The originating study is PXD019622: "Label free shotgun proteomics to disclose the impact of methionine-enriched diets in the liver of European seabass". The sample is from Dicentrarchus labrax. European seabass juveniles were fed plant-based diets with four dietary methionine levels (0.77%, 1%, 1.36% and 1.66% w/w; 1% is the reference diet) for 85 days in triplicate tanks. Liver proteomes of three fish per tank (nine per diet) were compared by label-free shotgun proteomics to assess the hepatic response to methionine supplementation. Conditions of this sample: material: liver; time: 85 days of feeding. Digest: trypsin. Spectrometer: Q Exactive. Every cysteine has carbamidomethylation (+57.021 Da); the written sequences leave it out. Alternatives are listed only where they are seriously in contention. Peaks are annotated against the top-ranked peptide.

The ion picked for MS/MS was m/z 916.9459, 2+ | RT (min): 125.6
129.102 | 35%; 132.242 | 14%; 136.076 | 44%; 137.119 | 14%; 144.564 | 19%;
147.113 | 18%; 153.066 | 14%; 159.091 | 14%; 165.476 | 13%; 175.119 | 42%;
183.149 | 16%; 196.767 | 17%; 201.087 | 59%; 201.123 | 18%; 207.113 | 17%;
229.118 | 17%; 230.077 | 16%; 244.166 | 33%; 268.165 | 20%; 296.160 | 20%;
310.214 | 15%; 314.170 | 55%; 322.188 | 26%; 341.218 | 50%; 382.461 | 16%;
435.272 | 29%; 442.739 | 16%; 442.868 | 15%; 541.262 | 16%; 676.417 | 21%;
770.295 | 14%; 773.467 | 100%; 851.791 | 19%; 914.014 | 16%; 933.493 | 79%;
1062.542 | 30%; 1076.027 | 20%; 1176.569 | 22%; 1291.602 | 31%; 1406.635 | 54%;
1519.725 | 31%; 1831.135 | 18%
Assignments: y6 (773.47) | y7 (933.49) | b2 (201.09) | b3 (314.17) | y11 (1406.64) | y1 (175.12) | y12 (1519.73) | y10 (1291.60) | y8 (1062.54) | y3 (435.27) | y2 (322.19) | y5 (676.42) | b3-H2O (296.16) | int. LD-CO (201.12) | int. LD (229.12) | int. DN (230.08)
Likeliest peptide: EAILDDNECPLQIFR (near certain)
PTMs: only the fixed ones | Elemental formula: C79H125N21O27S | Calculated mass: 1831.8774 Da | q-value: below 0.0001